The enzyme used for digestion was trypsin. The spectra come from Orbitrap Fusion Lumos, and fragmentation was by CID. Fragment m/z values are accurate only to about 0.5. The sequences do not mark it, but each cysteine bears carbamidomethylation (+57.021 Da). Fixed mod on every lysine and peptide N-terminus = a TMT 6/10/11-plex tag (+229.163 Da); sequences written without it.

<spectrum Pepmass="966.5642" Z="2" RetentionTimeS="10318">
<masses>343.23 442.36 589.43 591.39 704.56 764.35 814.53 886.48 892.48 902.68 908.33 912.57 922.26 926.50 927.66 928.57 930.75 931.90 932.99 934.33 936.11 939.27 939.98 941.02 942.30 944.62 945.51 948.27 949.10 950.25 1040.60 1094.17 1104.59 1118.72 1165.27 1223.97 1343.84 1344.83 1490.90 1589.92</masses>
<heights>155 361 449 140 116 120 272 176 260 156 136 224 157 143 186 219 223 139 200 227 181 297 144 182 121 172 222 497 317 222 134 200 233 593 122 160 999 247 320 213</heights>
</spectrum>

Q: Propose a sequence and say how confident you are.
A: IVFPQPESTLTNK (99%)

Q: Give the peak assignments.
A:
591.39 y3
704.56 y4
892.48 y6
1118.72 y8
1343.84 y10
1490.90 y11
1589.92 y12
343.23 b1
442.36 b2
589.43 b3
814.53 b5
1040.60 b7
1344.83 y10 isotope

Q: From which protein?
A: PHD finger protein 20-like protein 1 (Phf20l1, Q8CCJ9), residues 250 to 262.